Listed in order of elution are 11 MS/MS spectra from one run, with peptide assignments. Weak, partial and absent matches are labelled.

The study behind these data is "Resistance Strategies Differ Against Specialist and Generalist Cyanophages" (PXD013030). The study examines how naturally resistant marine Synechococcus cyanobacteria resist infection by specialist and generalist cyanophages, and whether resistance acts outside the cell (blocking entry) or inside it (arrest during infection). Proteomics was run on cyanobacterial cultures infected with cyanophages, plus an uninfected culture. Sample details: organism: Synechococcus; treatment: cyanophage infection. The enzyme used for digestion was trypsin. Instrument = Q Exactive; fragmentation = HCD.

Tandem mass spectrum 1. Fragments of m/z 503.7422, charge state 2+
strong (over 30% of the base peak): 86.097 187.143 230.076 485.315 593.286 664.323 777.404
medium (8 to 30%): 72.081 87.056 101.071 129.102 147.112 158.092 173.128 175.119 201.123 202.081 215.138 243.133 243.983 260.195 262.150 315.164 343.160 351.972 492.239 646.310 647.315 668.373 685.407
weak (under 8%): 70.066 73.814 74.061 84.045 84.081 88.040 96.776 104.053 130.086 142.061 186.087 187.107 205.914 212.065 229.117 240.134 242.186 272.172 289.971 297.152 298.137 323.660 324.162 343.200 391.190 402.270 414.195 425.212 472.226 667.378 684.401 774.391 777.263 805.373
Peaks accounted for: 230.076 is b2, 664.323 is y6, 593.286 is y5, 86.097 is Imm-L/I, 777.404 is y7, 343.160 is b3, 202.081 is a2, 158.092 is y1-17, 201.123 is DL-28 internal, 262.150 is y2, 492.239 is y4, 175.119 is y1, 87.056 is a1, 646.310 is y6-18, 315.164 is a3, 84.045 is Imm-E-18, 212.065 is b2-18, 88.040 is Imm-D, 414.195 is b4, 391.190 is y3, 74.061 is Imm-T, 229.117 is DL internal, 323.660 is y6-18^2
Plausible peptides: {"[Carbamidomethyl]-GDLATTESR": "55%", "GD[Carbamidomethyl]LATTESR": "15%"}
The site of the modification is ambiguous.
Observed mass: 1005.470 Da

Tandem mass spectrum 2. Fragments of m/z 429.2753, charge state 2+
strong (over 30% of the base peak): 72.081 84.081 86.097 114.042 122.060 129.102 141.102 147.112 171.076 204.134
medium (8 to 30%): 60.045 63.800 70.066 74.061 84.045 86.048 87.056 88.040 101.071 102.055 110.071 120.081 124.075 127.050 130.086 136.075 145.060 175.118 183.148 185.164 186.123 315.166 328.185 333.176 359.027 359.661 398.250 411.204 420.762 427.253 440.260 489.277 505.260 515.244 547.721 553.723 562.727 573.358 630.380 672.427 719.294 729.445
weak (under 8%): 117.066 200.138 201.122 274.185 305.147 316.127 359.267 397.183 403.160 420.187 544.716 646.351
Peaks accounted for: 84.081 is Imm-K-17, 129.102 is y1-18, 86.097 is Imm-L/I, 72.081 is Imm-V, 147.112 is y1, 130.086 is y1-17, 420.762 is parent-17^2, 672.427 is y6, 573.358 is y5, 427.253 is VVDL internal, 328.185 is VDL internal, 88.040 is Imm-D, 359.267 is y3
Plausible peptides: {"K[Carbamidomethyl]VVDLVK": "30%", "[Carbamidomethyl]-KVVDLVK": "20%"}
The site of the modification is ambiguous.
Observed mass: 856.536 Da

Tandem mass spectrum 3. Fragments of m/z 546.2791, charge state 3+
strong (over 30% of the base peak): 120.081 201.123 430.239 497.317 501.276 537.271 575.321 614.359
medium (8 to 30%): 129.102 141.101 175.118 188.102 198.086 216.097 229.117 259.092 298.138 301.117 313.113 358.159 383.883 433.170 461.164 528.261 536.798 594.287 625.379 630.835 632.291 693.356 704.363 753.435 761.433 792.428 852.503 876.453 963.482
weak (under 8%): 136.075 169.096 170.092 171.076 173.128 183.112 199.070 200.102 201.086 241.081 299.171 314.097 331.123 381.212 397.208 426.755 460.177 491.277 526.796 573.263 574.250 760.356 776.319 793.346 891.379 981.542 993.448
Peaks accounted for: 201.123 is a2, 575.321 is y10^2, 497.317 is y4, 229.117 is b2, 175.118 is y1, 753.435 is y6, 298.138 is EPA internal, 852.503 is y7, 625.379 is y5, 358.159 is b3, 630.835 is y11-18^2, 704.363 is y12^2, 981.542 is y8, 397.208 is PAEV internal, 526.796 is y9^2, 491.277 is y8^2, 426.755 is y7^2, 993.448 is b9-18
Plausible peptides: {"DLEEPAEVQQPPKR picked at isotope +1": "90%"}
Elemental formula: C70H114N20O25; Calculated monoisotopic mass: 1634.8264 Da; Matched intensity: 33%; Bond coverage: 10 of 13; Observed mass: 1635.815 Da (M+1 peak)

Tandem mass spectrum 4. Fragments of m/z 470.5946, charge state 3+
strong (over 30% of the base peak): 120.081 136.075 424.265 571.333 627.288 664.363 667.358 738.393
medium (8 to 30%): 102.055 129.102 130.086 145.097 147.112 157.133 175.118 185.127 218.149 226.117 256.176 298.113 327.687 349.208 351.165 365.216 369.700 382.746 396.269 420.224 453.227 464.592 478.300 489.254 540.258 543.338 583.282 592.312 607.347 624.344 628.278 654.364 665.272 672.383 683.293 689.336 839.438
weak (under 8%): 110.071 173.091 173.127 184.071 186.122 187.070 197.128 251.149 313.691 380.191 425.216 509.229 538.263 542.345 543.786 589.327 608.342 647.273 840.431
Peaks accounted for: 120.081 is b2-17^2, 424.265 is b4, 571.333 is b5, 738.393 is y6, 667.358 is y5, 147.112 is y1, 129.102 is y1-18, 464.592 is parent-18^3, 839.438 is y7, 130.086 is y1-17, 543.338 is a5, 654.364 is b6-18, 256.176 is b2, 396.269 is a4, 672.383 is b6, 420.224 is y7^2, 327.687 is b6-18^2, 369.700 is y6^2, 145.097 is TA-28 internal, 425.216 is y3, 197.128 is VP internal, 173.091 is TA internal
Plausible peptides: {"RVPAFTAGK[Carbamidomethyl]MFK": "70%"}
Observed mass: 1408.762 Da

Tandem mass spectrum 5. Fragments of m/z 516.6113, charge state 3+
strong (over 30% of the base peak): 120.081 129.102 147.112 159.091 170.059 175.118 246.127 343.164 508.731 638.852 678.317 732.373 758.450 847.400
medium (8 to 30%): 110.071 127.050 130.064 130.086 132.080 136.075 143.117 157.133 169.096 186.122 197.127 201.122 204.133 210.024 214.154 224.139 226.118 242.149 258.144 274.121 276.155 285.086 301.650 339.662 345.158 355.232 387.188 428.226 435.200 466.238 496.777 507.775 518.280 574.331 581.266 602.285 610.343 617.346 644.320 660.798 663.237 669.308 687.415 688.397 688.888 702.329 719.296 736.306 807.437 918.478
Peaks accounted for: 638.852 is y12^2, 129.102 is y1-18, 120.081 is Imm-F, 147.112 is y1, 610.343 is y11^2, 130.086 is y1-17, 258.144 is y2-17, 807.437 is y7, 688.397 is y13^2, 496.777 is y8^2
Plausible peptides: {"GDVGGAVK[Carbamidomethyl]AVQSFQK": "40%"}
Observed mass: 1546.812 Da

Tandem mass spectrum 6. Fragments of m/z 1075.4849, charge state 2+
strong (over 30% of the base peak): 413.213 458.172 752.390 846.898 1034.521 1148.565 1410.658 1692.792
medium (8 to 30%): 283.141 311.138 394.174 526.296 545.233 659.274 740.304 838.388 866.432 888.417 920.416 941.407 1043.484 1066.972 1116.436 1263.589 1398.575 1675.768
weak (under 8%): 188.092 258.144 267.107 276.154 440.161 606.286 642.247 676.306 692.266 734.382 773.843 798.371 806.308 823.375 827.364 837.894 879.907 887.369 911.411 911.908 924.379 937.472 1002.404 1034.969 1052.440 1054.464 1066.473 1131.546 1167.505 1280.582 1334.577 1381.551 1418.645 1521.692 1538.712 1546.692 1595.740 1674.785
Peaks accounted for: 846.898 is y15^2, 752.390 is y6, 1692.792 is y15, 458.172 is b3, 1034.521 is y9, 1148.565 is y10, 1410.658 is y12, 1043.484 is parent-64^2, 920.416 is y16^2, 1263.589 is y11, 283.141 is a2, 888.417 is y16-64^2, 311.138 is b2, 866.432 is y7, 659.274 is PGQFDN internal, 838.388 is y15-17^2, 394.174 is b3-64, 1066.972 is parent-17^2, 740.304 is b6, 1116.436 is b9, 1675.768 is y15-17, 1398.575 is b12, 1002.404 is b8, 1066.473 is parent-18^2, 1595.740 is y14, 440.161 is b3-18, 911.908 is y16-17^2, 887.369 is b7, 937.472 is y8, 1538.712 is y13, 911.411 is y16-18^2, 1674.785 is y15-18, 837.894 is y15-18^2, 1521.692 is y13-17, 1052.440 is b9-64, 734.382 is y6-18, 1131.546 is y10-17, 798.371 is y14^2, 1381.551 is b12-17
Plausible peptides: {"YFM[Oxidation]PGQFDNPANPE[Dehydrated]IHFK": "80%"}
Observed mass: 2148.955 Da

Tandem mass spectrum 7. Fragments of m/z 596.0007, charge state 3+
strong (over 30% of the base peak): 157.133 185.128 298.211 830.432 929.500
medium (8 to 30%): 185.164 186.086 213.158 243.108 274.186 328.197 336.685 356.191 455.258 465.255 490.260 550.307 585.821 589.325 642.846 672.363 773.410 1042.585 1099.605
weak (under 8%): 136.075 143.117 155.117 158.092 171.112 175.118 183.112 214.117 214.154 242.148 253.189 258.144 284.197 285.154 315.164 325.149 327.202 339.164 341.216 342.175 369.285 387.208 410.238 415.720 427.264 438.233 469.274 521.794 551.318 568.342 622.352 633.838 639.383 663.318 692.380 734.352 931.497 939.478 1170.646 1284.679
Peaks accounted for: none made
Plausible peptides: unassigned
Observed mass: 1784.980 Da

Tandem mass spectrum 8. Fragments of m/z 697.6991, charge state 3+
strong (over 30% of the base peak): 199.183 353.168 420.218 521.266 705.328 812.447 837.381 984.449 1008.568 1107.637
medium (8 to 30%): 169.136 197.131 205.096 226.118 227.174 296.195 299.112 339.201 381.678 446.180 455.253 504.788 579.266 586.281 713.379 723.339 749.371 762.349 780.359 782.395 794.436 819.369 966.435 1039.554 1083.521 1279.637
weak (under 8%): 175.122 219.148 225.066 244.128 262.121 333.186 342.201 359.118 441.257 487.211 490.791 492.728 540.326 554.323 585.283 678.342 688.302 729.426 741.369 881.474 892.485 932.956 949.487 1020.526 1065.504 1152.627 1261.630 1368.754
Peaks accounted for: 521.266 is y5, 837.381 is y8, 353.168 is y6-18^2, 705.328 is y6-18, 984.449 is y9, 812.447 is b7, 420.218 is y4, 1008.568 is b9, 1107.637 is b10, 780.359 is y7, 819.369 is y8-18, 966.435 is y9-18, 1083.521 is y10, 227.174 is b2, 1279.637 is y12, 723.339 is y6, 762.349 is y7-18, 455.253 is b8^2, 296.195 is VPV internal, 381.678 is y7-18^2, 713.379 is b6, 794.436 is b7-18, 504.788 is b9^2, 205.096 is FG internal, 244.128 is DK internal, 585.283 is b5, 333.186 is y3, 1368.754 is b13, 1065.504 is y10-18, 492.728 is y9^2, 932.956 is y17^2, 359.118 is DQD internal, 1261.630 is y12-18, 487.211 is DQDK internal, 554.323 is b10^2, 342.201 is b3
Plausible peptides: {"LIDQDKVPVVFGGW[Oxidation]TSASR": "90%"}
Elemental formula: C94H147N25O29; Calculated monoisotopic mass: 2090.0797 Da; Matched intensity: 75%; Bond coverage: 14 of 18; Observed mass: 2090.075 Da

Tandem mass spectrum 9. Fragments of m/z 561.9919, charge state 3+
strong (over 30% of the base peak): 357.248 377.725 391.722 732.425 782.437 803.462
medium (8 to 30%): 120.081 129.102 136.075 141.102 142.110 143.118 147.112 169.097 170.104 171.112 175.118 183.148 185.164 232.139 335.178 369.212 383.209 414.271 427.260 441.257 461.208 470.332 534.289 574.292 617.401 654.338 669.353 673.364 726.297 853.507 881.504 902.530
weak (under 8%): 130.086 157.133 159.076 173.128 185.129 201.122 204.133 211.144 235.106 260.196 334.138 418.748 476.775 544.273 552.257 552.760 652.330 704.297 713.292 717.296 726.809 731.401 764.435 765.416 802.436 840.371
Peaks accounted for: 803.462 is y7, 357.248 is y3, 782.437 is b6, 732.425 is y6, 391.722 is b6^2, 669.353 is b5, 617.401 is y5, 120.081 is Imm-F, 129.102 is y1-18, 441.257 is b7^2, 902.530 is y8, 881.504 is b7, 147.112 is y1, 470.332 is y4, 183.148 is LP-28 internal, 534.289 is b9^2, 143.118 is VA-28 internal, 335.178 is b5^2, 171.112 is VA internal, 383.209 is b6-17^2, 853.507 is a7, 130.086 is y1-17, 334.138 is ADF internal, 211.144 is LP internal, 476.775 is b8^2, 765.416 is b6-17, 652.330 is b5-17, 260.196 is y2
Plausible peptides: {"[Carbamidomethyl]-KPKEELVADFLPLK": "45%", "KPK[Carbamidomethyl]EELVADFLPLK": "15%", "K[Carbamidomethyl]PKEELVADFLPLK": "10%"}
The site of the modification is ambiguous.
Observed mass: 1682.954 Da

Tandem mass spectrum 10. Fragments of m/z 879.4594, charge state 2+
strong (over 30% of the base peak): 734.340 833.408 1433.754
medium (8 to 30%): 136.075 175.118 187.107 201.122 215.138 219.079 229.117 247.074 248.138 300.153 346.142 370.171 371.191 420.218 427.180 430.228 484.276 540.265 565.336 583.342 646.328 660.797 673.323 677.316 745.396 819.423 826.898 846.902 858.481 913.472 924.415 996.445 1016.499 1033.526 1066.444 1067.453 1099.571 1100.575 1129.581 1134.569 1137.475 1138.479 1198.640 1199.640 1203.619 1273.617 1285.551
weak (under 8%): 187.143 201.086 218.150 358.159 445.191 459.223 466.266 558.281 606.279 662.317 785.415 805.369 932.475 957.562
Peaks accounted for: 430.228 is y4, 427.180 is b4-18, 1199.640 is b11+i, 1100.575 is y10+i, 1099.571 is y10, 201.122 is a2, 1198.640 is b11, 229.117 is b2, 540.265 is b5-18, 913.472 is y8, 558.281 is b5, 445.191 is b4, 218.150 is y2, 358.159 is b3, 785.415 is y7
Plausible peptides: {"DLESIVSVQVQQPDAK picked at isotope +2": "99%"}
Elemental formula: C75H126N20O28; Calculated monoisotopic mass: 1754.9050 Da; Matched intensity: 21%; Bond coverage: 10 of 15; Observed mass: 1756.904 Da (M+2 peak)

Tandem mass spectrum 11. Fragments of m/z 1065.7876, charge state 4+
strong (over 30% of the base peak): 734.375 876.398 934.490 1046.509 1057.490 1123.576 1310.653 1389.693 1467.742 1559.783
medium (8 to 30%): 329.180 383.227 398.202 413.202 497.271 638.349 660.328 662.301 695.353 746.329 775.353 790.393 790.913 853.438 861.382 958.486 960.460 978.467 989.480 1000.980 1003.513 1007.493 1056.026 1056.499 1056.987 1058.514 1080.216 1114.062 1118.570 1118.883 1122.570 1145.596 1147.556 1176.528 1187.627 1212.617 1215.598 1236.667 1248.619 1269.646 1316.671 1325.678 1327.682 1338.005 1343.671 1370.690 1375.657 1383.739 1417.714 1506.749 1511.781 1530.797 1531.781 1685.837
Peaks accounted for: 876.398 is y7, 1046.509 is y9, 1310.653 is y35^3, 1147.556 is y10, 1248.619 is y33^3, 1343.671 is y36^3, 1215.598 is y32^3, 329.180 is b3, 775.353 is y6, 497.271 is b5-18, 1114.062 is y20^2, 1212.617 is y22-17^2, 1269.646 is y23-18^2, 660.328 is y5, 1000.980 is y18^2, 989.480 is y8, 1007.493 is b18-18^2, 398.202 is b4-18, 1375.657 is y12, 1506.749 is b27^2, 1685.837 is b15-17
Plausible peptides: {"TQVSVVYEN[Deamidated]DKPVEIDTILISTQHTAEVTGLTDEQEVR picked at isotope +2": "80%", "TQVSVVYENDKPVEIDTILISTQHTAEVTGLTDEQEVR picked at isotope +3": "10%"}
The extra dalton could be deamidation or an isotope peak.
Observed mass: 4259.121 Da (M+2 peak)